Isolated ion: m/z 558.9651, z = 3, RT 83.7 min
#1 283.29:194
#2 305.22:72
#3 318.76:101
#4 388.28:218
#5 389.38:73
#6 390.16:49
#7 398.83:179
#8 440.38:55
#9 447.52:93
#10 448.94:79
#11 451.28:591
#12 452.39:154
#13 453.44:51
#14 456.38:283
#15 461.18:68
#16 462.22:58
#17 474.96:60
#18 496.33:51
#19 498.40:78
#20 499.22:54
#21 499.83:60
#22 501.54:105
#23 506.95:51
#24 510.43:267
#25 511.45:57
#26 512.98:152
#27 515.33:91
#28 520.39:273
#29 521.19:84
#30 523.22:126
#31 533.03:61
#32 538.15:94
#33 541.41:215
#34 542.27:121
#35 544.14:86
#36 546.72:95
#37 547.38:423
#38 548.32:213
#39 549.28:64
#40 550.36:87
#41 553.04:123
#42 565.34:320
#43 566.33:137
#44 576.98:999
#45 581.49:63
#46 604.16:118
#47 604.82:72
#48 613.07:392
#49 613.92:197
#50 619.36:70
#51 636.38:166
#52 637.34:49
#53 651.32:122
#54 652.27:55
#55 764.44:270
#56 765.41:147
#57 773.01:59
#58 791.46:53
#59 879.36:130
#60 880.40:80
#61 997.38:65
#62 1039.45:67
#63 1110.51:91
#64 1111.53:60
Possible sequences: {"DIHTALLDC[Carbamidomethyl]ANK[TMTpro]": "very high, 99%"}
Modified residues: carbamidomethylation on C9 and a TMTpro tag on K12
Elemental formula: C65[13C]7H120N18[15N]2O23S
Explained intensity: 49%
Bond coverage: 8 of 11
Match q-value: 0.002
Protein match: Mediator of RNA polymerase II transcription subunit 29 (MED29, Q9NX70)
Location: 173-184
Measured neutral mass: 1673.873 Da
Residues the ladder does not order: D1-T4
Annotated peaks:
* 451.28 = y1
* 565.34 = y2
* 283.29 = y2 2+
* 636.38 = y3
* 318.76 = y3 2+
* 398.83 = y4 2+
* 456.38 = y5 2+
* 512.98 = y6 2+
* 604.82 = y8 2+
* 538.15 = b5
* 651.32 = b6
* 764.44 = b7
* 879.36 = b8
* 440.38 = b8 2+
* 1039.45 = b9
* 520.39 = b9 2+
* 1110.51 = b10
* 613.07 = b11 2+
* 619.36 = y3-NH3
* 546.72 = b10-H2O 2+
* 553.04 = parent-H2O 3+
* 452.39 = y1 isotope
* 566.33 = y2 isotope
* 637.34 = y3 isotope
* 652.27 = b6 isotope
* 765.41 = b7 isotope
* 880.40 = b8 isotope
* 1111.53 = b10 isotope

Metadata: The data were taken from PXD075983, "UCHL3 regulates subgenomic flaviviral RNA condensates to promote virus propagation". The sample was sourced from Homo sapiens. Recorded for this sample: strain: HEK293; material: streptavidin pulldown of cell lysate; extract: biotinylated proteins (BASU proximity labelling, streptavidin enrichment); mixed conditions: ZIKV sfRNA-BoxB or control RNA motif, Zika virus or mock infection. The digest was prepared with trypsin. Instrument: Q Exactive HF, CID. MS2 resolution: low (0.5 m/z tolerance).